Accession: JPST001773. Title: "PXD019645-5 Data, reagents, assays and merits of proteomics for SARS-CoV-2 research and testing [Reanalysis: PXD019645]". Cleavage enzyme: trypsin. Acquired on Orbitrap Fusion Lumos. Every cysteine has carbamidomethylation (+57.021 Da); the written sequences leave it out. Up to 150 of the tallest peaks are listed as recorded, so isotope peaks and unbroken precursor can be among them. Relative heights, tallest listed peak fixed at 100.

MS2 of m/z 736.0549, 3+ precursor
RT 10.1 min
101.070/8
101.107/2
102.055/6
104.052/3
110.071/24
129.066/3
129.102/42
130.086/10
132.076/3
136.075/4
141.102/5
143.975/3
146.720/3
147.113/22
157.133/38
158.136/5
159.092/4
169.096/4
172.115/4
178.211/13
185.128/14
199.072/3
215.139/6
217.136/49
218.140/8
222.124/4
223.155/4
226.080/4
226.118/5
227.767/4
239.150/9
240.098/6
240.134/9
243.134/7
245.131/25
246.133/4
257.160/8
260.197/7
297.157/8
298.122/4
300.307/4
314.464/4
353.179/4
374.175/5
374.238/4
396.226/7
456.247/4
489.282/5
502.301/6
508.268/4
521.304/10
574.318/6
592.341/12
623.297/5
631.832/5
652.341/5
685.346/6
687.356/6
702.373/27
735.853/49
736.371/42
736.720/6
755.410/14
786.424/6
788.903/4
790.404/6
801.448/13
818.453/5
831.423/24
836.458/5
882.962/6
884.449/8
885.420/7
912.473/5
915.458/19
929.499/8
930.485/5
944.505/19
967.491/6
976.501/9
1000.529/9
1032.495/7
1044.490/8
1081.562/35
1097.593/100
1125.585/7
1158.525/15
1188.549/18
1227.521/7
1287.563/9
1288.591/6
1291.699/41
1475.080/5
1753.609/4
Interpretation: KQWETLEPLHLEAENQIK, 0.99
Formula: C99H156N26O31 | Theoretical neutral mass: 2205.1430 Da | Error: -0.1 ppm | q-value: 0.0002 | Measured neutral mass: 2205.143 Da
Assigned peaks: 147.113 [y1], 260.197 [y2], 502.301 [y4], 702.373 [y6], 831.423 [y7], 944.505 [y8], 1081.562 [y9], 1291.699 [y11], 257.160 [b2], 222.124 [b3^2], 786.424 [b6], 915.458 [b7], 1125.585 [b9], 631.832 [b10^2], 129.102 [y1-H2O], 130.086 [y1-NH3], 685.346 [y6-NH3], 239.150 [b2-H2O], 240.134 [b2-NH3], 101.107 [a1], 1097.593 [a9], 101.070 [Q immonium], 102.055 [E immonium], 110.071 [H immonium], 159.092 [W immonium]